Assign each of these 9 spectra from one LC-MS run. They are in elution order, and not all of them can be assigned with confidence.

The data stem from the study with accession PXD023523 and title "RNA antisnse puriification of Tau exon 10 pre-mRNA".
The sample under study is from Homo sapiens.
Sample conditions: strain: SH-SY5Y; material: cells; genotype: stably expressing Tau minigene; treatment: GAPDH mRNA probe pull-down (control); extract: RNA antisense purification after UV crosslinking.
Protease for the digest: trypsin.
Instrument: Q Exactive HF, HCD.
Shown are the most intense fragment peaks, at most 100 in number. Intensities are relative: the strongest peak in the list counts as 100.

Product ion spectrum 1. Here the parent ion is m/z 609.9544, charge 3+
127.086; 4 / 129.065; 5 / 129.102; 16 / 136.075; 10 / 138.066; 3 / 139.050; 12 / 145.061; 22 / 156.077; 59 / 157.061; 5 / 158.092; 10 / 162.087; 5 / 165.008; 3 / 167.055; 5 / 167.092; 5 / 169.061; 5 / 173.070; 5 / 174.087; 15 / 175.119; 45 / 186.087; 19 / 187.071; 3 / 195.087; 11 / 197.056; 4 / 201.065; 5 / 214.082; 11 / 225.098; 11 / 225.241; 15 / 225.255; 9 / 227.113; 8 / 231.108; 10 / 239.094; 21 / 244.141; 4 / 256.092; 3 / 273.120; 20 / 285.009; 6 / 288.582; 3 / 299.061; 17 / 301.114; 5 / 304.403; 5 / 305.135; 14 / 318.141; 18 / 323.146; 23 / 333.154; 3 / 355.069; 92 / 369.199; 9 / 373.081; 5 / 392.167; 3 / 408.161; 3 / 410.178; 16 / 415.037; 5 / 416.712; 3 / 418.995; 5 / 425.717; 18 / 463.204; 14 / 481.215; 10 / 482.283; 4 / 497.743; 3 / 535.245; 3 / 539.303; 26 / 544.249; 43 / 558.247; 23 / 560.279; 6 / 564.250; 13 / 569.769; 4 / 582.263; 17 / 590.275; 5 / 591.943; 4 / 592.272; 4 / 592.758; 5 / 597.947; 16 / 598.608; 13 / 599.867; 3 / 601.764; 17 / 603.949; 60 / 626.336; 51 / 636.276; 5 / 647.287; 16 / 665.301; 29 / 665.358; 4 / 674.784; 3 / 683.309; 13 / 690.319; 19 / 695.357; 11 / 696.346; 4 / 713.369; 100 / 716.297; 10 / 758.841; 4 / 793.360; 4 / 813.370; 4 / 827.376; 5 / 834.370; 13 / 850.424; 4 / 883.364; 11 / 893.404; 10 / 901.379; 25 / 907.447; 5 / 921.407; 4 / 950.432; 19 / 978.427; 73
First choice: SRGPYESGSGHSSGLGHR [almost certain]
PTMs: none; Matched intensity: 48%; Bond coverage: 12 of 17; Protein's organism: Homo sapiens; Measured neutral mass: 1826.841 Da
Explained peaks:
713.369	y7
978.427	b10
603.949	p-H2O+++
626.336	y6
175.119	y1
544.249	b5-NH3
539.303	y5
558.247	b11++
145.061	internal-SG
950.432	a10
690.319	b6
425.717	y8++
601.764	b12++
834.370	b8
195.087	internal-GH
695.357	y7-H2O
225.098	internal-HS
136.075	imm. Y
158.092	y1-NH3
893.404	a9
369.199	y3
227.113	b2-NH3
167.092	internal-GH-CO
827.376	b17++
636.276	b13-H2O++
592.758	b12-H2O++
907.447	y9
921.407	b9
482.283	y4
569.769	y12++
758.841	b16++
696.346	y7-NH3
850.424	y8
244.141	b2
497.743	y10++
416.712	y8-H2O++

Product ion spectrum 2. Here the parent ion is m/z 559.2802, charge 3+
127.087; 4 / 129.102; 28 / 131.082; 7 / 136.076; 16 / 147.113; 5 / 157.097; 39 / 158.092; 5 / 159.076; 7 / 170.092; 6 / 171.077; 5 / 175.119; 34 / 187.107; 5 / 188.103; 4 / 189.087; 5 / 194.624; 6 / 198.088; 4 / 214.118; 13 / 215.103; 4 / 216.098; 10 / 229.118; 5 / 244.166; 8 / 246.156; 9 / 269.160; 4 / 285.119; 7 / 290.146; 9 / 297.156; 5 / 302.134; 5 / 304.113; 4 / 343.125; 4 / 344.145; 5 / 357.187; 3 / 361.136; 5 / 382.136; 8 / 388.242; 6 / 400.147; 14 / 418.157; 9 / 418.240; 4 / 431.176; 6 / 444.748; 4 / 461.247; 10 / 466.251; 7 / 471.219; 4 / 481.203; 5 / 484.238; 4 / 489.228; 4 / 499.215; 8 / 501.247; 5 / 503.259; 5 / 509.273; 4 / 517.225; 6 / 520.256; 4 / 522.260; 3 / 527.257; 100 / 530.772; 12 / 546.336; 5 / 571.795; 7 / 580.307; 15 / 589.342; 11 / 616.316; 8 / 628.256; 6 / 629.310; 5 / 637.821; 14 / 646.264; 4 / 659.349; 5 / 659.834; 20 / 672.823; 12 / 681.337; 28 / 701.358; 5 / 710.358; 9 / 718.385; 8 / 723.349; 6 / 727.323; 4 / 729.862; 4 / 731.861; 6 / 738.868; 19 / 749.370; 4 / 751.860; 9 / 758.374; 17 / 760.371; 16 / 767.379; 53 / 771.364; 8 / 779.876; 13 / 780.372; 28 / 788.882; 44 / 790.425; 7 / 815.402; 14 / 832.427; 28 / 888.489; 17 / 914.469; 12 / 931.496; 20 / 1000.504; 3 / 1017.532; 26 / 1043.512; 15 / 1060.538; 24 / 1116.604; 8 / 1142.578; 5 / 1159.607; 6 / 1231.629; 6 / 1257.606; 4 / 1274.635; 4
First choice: VGGTSDVEVNEK(+43.01)KDR [about even]; VGGTSDVEVNEKK(+43.01)DR [about even]
The site of the modification is ambiguous.
Protein's organism: Homo sapiens; Measured neutral mass: 1674.819 Da
Explained peaks for the leading candidate:
788.882	y14++
157.097	b2
175.119	y1
780.372	y14-NH3++
681.337	y11++
832.427	y6
129.102	a2
1060.538	y8
931.496	y7
760.371	y13++
1043.512	y8-NH3
580.307	y9++
815.402	y6-NH3
637.821	y10++
779.876	y14-H2O++
214.118	b3
914.469	y7-NH3
530.772	y8++
672.823	y11-NH3++
589.342	y4
216.098	internal-GGT
751.860	y13-NH3++
290.146	y2
499.215	b6-H2O
718.385	y5
466.251	y7++
131.082	internal-GT-CO
159.076	internal-GT
571.795	y9-NH3++
1159.607	y9
731.861	y12++
431.176	internal-SDVE
723.349	y12-NH3++
517.225	b6
171.077	internal-TS-H2O
158.092	y1-NH3
361.136	internal-GTSD
229.118	internal-VE
297.156	b4-H2O
302.134	internal-SDV
701.358	y5-NH3
344.145	internal-DVE
189.087	internal-TS
1142.578	y9-NH3
629.310	y10-NH3++
187.107	internal-DV-CO
198.088	internal-GGT-H2O
727.323	b8-H2O
1274.635	y10
1257.606	y10-NH3
418.240	y3
215.103	internal-DV
489.228	a6
304.113	internal-TSD
522.260	y8-NH3++

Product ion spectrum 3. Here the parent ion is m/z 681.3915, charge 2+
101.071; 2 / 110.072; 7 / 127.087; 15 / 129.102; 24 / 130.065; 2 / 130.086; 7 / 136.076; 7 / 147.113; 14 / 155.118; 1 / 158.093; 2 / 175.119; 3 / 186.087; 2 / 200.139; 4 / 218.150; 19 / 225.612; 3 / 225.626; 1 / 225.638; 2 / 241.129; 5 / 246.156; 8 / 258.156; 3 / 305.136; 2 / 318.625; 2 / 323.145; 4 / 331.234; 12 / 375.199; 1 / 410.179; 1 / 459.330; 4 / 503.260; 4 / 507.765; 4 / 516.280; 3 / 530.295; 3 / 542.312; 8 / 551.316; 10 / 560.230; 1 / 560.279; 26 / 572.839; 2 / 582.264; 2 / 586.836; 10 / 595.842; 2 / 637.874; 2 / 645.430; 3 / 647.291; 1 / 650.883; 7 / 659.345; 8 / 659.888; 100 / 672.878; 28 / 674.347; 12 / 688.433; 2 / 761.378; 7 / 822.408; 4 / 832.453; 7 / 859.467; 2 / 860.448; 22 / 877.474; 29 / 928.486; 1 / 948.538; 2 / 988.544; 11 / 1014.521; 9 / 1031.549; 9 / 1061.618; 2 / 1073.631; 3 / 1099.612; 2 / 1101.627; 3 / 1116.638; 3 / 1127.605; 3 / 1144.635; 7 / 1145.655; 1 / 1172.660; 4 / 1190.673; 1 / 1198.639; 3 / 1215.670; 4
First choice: TRLTSDSVK(+43.01)LAK [highly likely]
PTMs: carbamylation on K9; Matched intensity: 39%; Bond coverage: 7 of 11; Protein's organism: Homo sapiens; Measured neutral mass: 1360.768 Da
Explained peaks:
672.878	p-NH3++
129.102	y1-H2O
860.448	b8
218.150	y2
147.113	y1
331.234	y3
674.347	b6
1031.549	b9
1014.521	b9-NH3
832.453	a8
761.378	b7
130.086	y1-NH3
1144.635	b10
241.129	b2-NH3
1215.670	b11
507.765	b9-NH3++
200.139	y2-H2O
516.280	b9++
1116.638	a10
1198.639	b11-NH3
1127.605	b10-NH3
258.156	b2
688.433	y6

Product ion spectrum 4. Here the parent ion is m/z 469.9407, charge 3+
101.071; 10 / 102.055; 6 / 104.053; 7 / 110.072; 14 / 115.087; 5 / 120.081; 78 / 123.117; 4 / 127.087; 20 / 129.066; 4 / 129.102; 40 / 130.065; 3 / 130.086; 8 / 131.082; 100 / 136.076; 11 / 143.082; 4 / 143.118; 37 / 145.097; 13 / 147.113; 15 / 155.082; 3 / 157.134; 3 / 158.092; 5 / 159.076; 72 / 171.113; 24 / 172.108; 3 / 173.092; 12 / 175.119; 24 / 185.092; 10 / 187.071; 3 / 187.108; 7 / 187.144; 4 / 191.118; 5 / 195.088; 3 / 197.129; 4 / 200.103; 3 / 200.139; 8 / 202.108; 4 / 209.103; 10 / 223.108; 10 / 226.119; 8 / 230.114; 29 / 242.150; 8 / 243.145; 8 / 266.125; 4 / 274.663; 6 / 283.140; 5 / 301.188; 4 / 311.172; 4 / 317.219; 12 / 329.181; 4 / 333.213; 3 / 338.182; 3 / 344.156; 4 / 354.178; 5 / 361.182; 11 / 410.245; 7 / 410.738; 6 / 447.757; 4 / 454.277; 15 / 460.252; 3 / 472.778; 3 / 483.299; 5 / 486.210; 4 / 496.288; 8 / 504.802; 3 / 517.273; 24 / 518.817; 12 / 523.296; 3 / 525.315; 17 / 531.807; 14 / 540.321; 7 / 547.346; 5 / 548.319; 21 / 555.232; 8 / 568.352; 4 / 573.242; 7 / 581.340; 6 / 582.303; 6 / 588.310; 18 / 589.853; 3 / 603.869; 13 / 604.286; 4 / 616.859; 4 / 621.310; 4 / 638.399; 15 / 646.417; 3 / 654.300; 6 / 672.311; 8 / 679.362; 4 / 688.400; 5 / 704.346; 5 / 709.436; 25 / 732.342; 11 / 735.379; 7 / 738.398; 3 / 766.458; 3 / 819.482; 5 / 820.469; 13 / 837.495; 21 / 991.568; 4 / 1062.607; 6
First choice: SAAVAK(+43.01)QALAHGLK [highly likely]
PTMs: carbamylation on K6; Matched intensity: 45%; Bond coverage: 11 of 13; Protein's organism: Homo sapiens; Measured neutral mass: 1406.800 Da
Explained peaks:
131.082	a2
159.076	b2
129.102	y1-H2O
230.114	b3
709.436	y7
837.495	y8
525.315	y5
638.399	y6
147.113	y1
454.277	y4
110.072	imm. H
531.807	y10-NH3++
820.469	y8-NH3
317.219	y3
101.071	imm. Q
496.288	y9-NH3++
130.086	y1-NH3
242.150	internal-AAV
540.321	y10++
410.738	y8-NH3++
1062.607	y10-NH3
581.340	y11-NH3++
616.859	y12-NH3++
311.172	b4-H2O
991.568	y9-NH3
301.188	a4
266.125	internal-AHG
329.181	b4
504.802	y9++
589.853	y11++

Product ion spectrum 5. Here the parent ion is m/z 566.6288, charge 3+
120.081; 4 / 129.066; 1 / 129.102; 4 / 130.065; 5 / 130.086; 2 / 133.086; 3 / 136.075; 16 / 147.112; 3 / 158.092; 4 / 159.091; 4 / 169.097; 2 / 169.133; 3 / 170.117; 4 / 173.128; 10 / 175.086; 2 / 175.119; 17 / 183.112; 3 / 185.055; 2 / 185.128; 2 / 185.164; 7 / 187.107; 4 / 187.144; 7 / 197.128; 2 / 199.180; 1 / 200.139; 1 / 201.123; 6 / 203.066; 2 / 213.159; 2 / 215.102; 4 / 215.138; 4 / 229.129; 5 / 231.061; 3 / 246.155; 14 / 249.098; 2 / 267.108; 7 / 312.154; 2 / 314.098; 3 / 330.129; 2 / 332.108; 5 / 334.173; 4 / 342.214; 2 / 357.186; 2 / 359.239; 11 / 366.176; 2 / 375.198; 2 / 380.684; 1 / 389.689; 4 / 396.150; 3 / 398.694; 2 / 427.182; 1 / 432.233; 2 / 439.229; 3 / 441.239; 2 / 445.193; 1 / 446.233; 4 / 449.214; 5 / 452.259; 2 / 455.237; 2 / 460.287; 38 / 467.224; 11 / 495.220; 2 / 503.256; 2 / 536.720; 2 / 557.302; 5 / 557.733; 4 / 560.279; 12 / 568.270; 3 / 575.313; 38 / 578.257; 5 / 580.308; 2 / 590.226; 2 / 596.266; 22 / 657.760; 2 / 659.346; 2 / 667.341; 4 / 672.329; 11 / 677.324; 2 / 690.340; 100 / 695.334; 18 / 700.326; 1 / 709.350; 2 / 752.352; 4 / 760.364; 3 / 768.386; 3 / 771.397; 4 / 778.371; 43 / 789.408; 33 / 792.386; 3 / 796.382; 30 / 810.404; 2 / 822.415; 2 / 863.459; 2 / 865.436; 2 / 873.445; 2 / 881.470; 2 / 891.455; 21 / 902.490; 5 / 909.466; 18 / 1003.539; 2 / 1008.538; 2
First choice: unknown
Measured neutral mass: 1696.865 Da

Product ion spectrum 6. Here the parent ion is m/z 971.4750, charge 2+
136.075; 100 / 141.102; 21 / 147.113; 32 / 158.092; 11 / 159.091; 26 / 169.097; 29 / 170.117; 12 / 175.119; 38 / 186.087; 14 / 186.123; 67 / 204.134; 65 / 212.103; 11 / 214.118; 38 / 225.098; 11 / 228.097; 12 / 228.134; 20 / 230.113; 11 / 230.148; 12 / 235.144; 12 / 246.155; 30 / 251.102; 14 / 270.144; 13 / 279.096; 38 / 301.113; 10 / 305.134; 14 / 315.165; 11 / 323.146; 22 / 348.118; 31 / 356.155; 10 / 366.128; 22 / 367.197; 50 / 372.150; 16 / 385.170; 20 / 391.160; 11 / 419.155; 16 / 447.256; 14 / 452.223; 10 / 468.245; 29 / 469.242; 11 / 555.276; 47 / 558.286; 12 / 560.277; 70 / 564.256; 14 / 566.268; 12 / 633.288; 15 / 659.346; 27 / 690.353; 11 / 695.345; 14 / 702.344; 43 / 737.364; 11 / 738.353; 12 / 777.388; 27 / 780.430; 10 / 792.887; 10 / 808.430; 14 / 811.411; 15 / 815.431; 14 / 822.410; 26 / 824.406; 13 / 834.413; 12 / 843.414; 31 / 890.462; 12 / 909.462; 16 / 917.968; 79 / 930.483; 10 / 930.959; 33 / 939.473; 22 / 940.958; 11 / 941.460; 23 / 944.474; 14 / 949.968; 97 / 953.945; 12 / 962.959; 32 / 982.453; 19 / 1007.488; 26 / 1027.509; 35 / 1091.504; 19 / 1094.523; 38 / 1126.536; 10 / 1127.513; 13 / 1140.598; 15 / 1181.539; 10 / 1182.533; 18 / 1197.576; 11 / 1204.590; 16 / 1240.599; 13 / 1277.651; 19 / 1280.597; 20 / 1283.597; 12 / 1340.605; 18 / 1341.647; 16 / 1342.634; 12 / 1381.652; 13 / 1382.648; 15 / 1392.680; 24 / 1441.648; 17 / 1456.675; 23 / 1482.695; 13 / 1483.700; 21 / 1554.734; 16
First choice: NVTK(+43.01)DHIM(+15.99)EIFSTYGK [highly likely]
PTMs: carbamylation on K4 and oxidation on M8; Matched intensity: 36%; Bond coverage: 14 of 15; Protein's organism: Homo sapiens; Measured neutral mass: 1940.935 Da
Explained peaks:
136.075	imm. Y
186.123	a2
204.134	y2
367.197	y3
555.276	y5
702.344	y6
214.118	b2
1027.509	y9-CH4SO
962.959	p-NH3++
147.113	y1
468.245	y4
1392.680	y12-CH4SO
1456.675	y12
939.473	p-CH4SO++
1091.504	y9
1277.651	y11-CH4SO
1341.647	y11
1204.590	y10
1140.598	y10-CH4SO
944.474	y8
815.431	y7
564.256	b9++
1127.513	b9
1240.599	b10
834.413	b7-NH3
738.353	b6
469.242	b4-NH3
315.165	b3

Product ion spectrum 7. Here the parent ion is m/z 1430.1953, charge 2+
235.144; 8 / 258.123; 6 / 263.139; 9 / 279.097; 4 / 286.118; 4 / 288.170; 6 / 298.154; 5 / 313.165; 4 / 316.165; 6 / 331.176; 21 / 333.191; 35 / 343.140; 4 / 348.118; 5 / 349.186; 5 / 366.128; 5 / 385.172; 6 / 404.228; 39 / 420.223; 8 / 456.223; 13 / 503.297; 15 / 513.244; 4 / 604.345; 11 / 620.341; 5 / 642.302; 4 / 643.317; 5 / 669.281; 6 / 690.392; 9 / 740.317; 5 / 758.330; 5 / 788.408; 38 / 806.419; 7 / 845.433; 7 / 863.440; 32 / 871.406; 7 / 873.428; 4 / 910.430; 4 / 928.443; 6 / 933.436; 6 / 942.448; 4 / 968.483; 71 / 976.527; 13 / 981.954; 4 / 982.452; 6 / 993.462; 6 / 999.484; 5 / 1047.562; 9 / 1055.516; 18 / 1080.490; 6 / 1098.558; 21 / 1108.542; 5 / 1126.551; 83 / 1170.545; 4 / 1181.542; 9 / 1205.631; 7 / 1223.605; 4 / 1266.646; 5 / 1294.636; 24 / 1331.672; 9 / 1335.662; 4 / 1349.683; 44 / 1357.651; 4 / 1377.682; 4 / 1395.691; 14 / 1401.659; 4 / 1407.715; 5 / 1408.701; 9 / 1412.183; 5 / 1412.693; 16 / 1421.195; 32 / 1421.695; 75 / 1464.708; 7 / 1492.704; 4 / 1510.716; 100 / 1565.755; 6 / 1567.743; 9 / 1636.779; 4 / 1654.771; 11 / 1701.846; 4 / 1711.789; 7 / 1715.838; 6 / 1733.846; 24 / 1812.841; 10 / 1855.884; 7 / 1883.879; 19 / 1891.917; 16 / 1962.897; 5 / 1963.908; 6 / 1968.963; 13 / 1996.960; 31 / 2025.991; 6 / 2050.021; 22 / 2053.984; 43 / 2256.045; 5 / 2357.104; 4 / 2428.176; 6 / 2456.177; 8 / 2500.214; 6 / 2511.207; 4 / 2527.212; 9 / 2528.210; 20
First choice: YVLTGRYDSAPATDGSGTALGW(+15.99)TVAWK [highly likely]
PTMs: oxidation on W22; Matched intensity: 80%; Bond coverage: 20 of 26; Protein's organism: Streptomyces avidinii; Measured neutral mass: 2858.376 Da
Explained peaks:
1510.716	b14
1126.551	b10
1421.695	p-NH3++
968.483	b8
1349.683	y13
2053.984	b21
404.228	y3
788.408	y6-H2O
333.191	y2
863.440	y7
1421.195	p-H2O++
1996.960	b20
1294.636	b12
1733.846	y17
1098.558	a10
2528.210	b25 13C
1883.879	b19
1055.516	b9
1891.917	y19
503.297	y4
1395.691	b13
976.527	y8
1968.963	a20
1654.771	b16
604.345	y5
1812.841	b18
2527.212	b25
690.392	b6
1331.672	y13-H2O
1047.562	y9
263.139	b2
1567.743	b15
2456.177	b24
235.144	a2
806.419	y6
1464.708	y14
1205.631	y11
1855.884	a19
845.433	y7-H2O
1711.789	b17
385.172	internal-PATD
258.123	internal-AW
2428.176	a24
1565.755	y15
933.436	b19-H2O++
1715.838	y17-H2O
316.165	y2-NH3
2025.991	a21
1266.646	a12
2256.045	b22
1108.542	b10-H2O
366.128	internal-YDS
348.118	internal-YDS-H2O
2357.104	b23
942.448	b19++
1377.682	b13-H2O
1223.605	b11
279.097	internal-YD
1492.704	b14-H2O
1170.545	b23-NH3++

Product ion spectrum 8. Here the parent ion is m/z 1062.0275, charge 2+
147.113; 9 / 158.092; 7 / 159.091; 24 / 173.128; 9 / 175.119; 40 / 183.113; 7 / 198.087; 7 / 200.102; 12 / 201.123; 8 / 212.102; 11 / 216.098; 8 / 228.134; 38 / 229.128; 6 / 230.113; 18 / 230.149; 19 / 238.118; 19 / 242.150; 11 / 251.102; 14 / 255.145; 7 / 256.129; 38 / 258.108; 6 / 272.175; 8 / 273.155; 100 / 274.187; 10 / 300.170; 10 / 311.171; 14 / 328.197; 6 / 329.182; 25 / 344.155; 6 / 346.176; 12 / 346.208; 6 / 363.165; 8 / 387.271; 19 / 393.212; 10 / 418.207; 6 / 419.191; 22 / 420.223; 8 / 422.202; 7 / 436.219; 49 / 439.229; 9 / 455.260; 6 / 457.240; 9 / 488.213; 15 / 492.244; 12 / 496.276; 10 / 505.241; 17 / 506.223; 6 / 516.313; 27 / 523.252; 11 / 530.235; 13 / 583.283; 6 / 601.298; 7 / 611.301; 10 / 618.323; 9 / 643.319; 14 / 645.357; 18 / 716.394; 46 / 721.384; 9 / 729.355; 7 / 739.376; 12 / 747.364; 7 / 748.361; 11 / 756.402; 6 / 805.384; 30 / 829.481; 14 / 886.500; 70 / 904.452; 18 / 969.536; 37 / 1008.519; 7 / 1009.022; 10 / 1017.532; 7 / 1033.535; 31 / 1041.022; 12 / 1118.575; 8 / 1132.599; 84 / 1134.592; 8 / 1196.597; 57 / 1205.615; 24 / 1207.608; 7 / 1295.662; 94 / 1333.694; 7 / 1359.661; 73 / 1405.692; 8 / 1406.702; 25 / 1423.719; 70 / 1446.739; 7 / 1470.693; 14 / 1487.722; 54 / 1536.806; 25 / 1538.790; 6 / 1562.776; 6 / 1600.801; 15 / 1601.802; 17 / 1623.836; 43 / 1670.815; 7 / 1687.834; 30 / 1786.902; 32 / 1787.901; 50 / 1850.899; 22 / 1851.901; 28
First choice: TK(+43.01)YSLQYYM(+15.99)GLAEELVR [more likely than not]; (+43.01)-TKYSLQYYM(+15.99)GLAEELVR [less likely]
The site of the modification is ambiguous.
Protein's organism: Homo sapiens; Measured neutral mass: 2122.040 Da
Explained peaks for the leading candidate:
273.155	b2
1295.662	y11-CH4SO
1132.599	y10-CH4SO
1359.661	y11
1423.719	y12-CH4SO
886.500	y8
1196.597	y10
1487.722	y12
1787.901	y15-CH4SO 13C
436.219	b3
716.394	y6
1623.836	y14-CH4SO
175.119	y1
256.129	b2-NH3
969.536	y9-CH4SO
1786.902	y15-CH4SO
1033.535	y9
1687.834	y14
1851.901	y15 13C
516.313	y4
329.182	internal-SLQ
1536.806	y13-CH4SO
419.191	b3-NH3
1850.899	y15
387.271	y3
645.357	y5
505.241	b4-H2O
1601.802	y13 13C
1600.801	y13
1470.693	y12-NH3
829.481	y7
311.171	internal-SLQ-H2O
251.102	internal-YS
492.244	internal-YSLQ
242.150	internal-LQ
523.252	b4
274.187	y2
618.323	b5-H2O
173.128	internal-SL-CO
201.123	internal-SL
255.145	b2-H2O
183.113	internal-SL-H2O
422.202	internal-K(+43.01)YS
158.092	y1-NH3
747.364	b6-NH3
1670.815	y14-NH3
506.223	b4-NH3
418.207	b3-H2O

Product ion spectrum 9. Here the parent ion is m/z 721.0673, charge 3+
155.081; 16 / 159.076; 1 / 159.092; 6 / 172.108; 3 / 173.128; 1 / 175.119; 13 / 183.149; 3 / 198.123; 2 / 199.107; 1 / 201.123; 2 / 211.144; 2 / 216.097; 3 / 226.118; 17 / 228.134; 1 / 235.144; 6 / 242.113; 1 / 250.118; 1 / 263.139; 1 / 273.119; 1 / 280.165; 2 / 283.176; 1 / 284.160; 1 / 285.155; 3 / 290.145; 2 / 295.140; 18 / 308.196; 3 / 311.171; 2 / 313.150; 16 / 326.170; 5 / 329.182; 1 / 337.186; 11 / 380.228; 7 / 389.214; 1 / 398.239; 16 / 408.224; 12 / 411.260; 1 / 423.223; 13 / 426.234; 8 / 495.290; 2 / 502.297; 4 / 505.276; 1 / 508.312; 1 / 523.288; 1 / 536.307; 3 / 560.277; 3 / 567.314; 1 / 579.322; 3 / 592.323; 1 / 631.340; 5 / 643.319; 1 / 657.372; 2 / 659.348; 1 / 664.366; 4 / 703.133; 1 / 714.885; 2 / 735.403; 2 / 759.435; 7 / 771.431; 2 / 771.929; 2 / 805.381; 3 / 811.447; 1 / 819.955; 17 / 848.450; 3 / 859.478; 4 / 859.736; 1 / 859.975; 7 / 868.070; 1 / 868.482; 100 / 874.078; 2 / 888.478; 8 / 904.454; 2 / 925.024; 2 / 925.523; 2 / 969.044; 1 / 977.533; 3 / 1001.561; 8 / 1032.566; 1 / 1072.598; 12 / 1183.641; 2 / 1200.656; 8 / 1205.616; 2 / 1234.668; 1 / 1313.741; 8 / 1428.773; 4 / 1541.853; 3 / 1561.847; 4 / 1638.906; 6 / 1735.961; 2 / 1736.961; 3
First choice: PGASLPPLDLQALEKELVDR [almost certain]
PTMs: none; Matched intensity: 83%; Bond coverage: 19 of 19; Protein's organism: Homo sapiens; Measured neutral mass: 2160.180 Da
Explained peaks:
868.482	y15++
295.140	b4-H2O
819.955	y14++
226.118	b3
155.081	b2
398.239	a5
313.150	b4
423.223	internal-PPLD
175.119	y1
1072.598	y9
408.224	b5-H2O
426.234	b5
1001.561	y8
888.478	y7
1313.741	y11
1200.656	y10
859.975	y15-NH3++
759.435	y6
1638.906	y14
326.170	internal-PLD
631.340	y5
502.297	y4
1428.773	y12
859.478	y15-H2O++
664.366	internal-PPLDLQ
285.155	a4
848.450	b9
216.097	internal-GAS
1736.961	y15 13C
536.307	internal-PPLDL
308.196	internal-LPP
1541.853	y13
183.149	internal-LP-CO
1735.961	y15
657.372	y11++
198.123	a3
925.523	y16++ 13C
290.145	y2
1183.641	y10-NH3
201.123	internal-SL
771.929	y13++ 13C
211.144	internal-LP
714.885	y12++
495.290	a6
925.024	y16++
771.431	y13++
389.214	y3
173.128	internal-SL-CO
523.288	b6
592.323	y10-NH3++
811.447	y14-NH3++
567.314	internal-PLDLQ
505.276	b6-H2O
273.119	y2-NH3
1032.566	y19++
329.182	internal-GASL
159.076	internal-AS